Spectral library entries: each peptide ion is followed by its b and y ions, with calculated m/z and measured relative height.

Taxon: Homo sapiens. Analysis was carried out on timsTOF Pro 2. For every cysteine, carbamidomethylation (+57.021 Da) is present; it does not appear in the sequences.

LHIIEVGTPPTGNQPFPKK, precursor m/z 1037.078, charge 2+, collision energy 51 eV
364.234 50 b3
372.261 100 y3
477.318 49 b4
606.361 61 b5
616.382 56 y5
705.429 48 b6
744.440 36 y6
762.451 77 b7
858.483 36 y7
863.499 70 b8
960.551 6 b9
1016.552 46 y9
1113.605 96 y10
1210.658 41 y11
1311.706 46 y12
1368.727 59 y13
1596.838 83 y15

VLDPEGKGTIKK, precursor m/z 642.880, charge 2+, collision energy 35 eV
213.160 6 b2
328.187 15 b3
425.239 5 b4
554.282 6 b5
611.304 4 b6
674.456 10 y6
731.477 30 y7
796.420 10 b8
860.520 14 y8
897.468 3 b9
957.573 100 y9
1072.600 46 y10
1138.647 12 b11
1185.684 6 y11

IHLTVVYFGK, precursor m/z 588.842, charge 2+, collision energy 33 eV
251.150 41 b2
351.203 49 y3
364.234 7 b3
465.282 48 b4
514.266 59 y4
564.350 16 b5
613.334 83 y5
663.419 35 b6
712.403 38 y6
813.451 58 y7
826.482 37 b7
926.535 100 y8
1030.572 34 b9